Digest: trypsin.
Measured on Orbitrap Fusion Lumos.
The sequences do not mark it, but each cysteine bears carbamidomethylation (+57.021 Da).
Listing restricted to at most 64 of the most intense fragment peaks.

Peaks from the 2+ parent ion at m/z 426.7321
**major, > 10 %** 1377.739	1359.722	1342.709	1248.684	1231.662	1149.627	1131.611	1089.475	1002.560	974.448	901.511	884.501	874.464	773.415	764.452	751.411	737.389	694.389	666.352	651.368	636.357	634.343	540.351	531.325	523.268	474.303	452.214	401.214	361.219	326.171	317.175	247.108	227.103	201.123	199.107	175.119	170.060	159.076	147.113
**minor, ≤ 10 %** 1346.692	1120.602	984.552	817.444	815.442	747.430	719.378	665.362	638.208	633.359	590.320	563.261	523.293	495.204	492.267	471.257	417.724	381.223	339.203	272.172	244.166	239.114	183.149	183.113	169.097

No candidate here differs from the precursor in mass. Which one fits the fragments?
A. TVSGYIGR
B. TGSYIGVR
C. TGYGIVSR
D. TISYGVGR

Best fit: C
The number of matched b and y ions is 3 for A, 4 for B, 7 for C and 2 for D.

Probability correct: 99%
Marked peaks: 159.076 b2, 175.119 y1, 361.219 y3, 417.724 precursor-18^2, 474.303 y4, 531.325 y5, 694.389 y6, 751.411 y7